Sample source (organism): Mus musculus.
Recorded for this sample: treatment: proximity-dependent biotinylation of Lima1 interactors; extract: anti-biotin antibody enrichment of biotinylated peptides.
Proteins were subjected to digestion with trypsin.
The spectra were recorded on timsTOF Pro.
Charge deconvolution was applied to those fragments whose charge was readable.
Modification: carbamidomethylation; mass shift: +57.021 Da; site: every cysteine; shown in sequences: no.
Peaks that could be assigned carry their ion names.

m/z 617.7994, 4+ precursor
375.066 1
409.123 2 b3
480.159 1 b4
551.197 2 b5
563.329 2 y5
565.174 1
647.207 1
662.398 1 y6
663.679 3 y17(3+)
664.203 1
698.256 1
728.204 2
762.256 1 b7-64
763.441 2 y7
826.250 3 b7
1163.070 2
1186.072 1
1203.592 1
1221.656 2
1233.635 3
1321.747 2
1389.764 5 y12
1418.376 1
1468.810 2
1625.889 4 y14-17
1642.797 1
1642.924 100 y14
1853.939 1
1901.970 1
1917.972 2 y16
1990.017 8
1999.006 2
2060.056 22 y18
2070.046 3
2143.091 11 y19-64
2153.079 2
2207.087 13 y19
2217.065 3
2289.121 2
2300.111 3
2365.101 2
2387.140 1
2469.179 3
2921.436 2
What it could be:
#1 NM[+15.9949]M[+15.9949]AACDPRHGRYLTVAAVFR | very likely
Calculated monoisotopic mass: 2467.1671 Da
Precursor error: +0.6 ppm
Cleavages seen: 9 of 20
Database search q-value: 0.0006
Precursor neutral mass: 2467.168 Da